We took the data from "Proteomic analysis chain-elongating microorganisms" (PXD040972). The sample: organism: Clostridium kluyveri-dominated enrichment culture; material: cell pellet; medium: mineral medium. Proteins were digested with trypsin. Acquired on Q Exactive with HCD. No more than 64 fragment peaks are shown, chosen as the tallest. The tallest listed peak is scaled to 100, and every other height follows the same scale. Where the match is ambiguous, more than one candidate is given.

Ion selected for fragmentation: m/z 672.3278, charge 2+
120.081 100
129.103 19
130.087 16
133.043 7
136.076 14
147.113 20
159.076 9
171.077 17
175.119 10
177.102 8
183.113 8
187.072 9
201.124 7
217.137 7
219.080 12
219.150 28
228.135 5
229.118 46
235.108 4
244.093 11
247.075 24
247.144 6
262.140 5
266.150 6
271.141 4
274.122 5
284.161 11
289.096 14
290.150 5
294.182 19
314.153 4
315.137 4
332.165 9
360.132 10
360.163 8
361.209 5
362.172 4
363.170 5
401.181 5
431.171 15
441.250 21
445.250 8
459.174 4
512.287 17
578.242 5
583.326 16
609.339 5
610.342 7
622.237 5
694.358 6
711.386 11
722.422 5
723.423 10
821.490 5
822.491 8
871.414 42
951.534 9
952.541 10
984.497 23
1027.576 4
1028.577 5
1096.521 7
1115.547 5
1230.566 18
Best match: IN(deam)MIC(cam)QAAFFK
How sure: 99%
Formula: C61H94N14O16S2; Calculated mass: 1342.6414 Da; Mass error: -0.2 ppm; Bonds covered: 10 of 10; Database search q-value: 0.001; Residues the ladder does not order: none
Labelled peaks:
- y1, 147.113
- y2, 294.182
- y3, 441.250
- y4, 512.287
- y5, 583.326
- y6, 711.386
- y7, 871.414
- y8, 984.497
- y9, 1115.547
- y10, 1230.566
- b2, 229.118
- b3, 360.163
- y1-H2O, 129.103
- y1-NH3, 130.087
- y6-NH3, 694.358
- a2, 201.124
- a3, 332.165
- internal-N(deam)M-CO, 219.080
- internal-N(deam)M, 247.075
- internal-QAA, 271.141
- internal-IC(cam), 274.122
- internal-C(cam)Q, 289.096
- internal-AAF, 290.150
- internal-C(cam)QA, 360.132
- internal-C(cam)QAA, 431.171
- immonium F, 120.081
- immonium C(cam), 133.043